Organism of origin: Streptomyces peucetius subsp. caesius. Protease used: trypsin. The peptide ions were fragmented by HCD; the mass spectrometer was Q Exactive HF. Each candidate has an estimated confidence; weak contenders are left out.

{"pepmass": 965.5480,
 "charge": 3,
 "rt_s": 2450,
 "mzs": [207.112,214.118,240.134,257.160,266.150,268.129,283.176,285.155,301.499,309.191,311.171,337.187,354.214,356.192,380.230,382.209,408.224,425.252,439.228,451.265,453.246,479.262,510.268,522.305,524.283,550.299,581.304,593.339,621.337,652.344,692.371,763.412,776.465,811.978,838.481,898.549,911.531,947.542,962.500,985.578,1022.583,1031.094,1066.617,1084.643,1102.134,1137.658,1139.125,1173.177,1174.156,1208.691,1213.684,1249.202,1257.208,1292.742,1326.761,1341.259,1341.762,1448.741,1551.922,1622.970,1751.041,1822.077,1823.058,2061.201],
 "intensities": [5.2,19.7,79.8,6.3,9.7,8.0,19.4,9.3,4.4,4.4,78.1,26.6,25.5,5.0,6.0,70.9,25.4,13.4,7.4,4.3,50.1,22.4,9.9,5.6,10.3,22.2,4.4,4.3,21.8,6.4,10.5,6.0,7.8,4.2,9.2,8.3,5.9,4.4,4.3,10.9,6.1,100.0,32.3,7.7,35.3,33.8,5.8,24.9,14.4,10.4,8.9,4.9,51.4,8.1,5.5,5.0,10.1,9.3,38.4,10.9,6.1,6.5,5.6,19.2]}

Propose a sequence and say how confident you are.
1) AAAPAPAAAAAPAAAQAPKLEVSPLRGQTVK [0.99]

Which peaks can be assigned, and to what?
- y20^2, 1031.094
- int AAP, 240.134
- b4, 311.171
- b5, 382.209
- y26^2, 1257.208
- int PAAAAA, 453.246
- y14, 1551.922
- y22^2, 1102.134
- y23^2, 1137.658
- y21^2, 1066.617
- int APAP, 337.187
- a5, 354.214
- int PAPAA, 408.224
- y24^2, 1173.177
- b6, 479.262
- b7, 550.299
- b8, 621.337
- b3, 214.118
- a4, 283.176
- y20, 2061.201
- int QAPK, 425.252
- y15, 1622.970
- y9, 985.578
- b9, 692.371
- y25^2, 1208.691
- y28^2 iso1, 1341.762
- int PAAAQA, 510.268
- int PAP, 266.150
- int AAAA, 285.155
- y11, 1213.684
- y8, 898.549
- y27^2, 1292.742
- y14^2, 776.465
- y10, 1084.643
- int PAAAQ, 439.228
- y17, 1822.077
- y16, 1751.041
- y20-NH3^2, 1022.583
- b10, 763.412
- y17^2, 911.531
- a7, 522.305
- y12, 1326.761
- y28^2, 1341.259
- a6, 451.265
- a8, 593.339
- y15^2, 811.978